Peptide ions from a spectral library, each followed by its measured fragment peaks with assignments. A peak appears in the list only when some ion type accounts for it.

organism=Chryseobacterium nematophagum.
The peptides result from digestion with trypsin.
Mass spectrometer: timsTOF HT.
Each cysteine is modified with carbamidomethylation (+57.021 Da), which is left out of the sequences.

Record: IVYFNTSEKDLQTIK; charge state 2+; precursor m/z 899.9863
361.24 2 y3
376.22 2 b3
602.39 3 y5
717.42 1 y6
720.37 1 b6-H2O
845.51 2 y7
974.55 1 y8
1061.59 4 y9
1162.63 2 y10
1197.58 1 b10
1276.68 3 y11
1423.74 9 y12
1521.76 3 b13-H2O
1539.77 2 b13
1568.80 3 y13-H2O
1586.81 17 y13
1798.96 100 precursor
Probability correct: 99%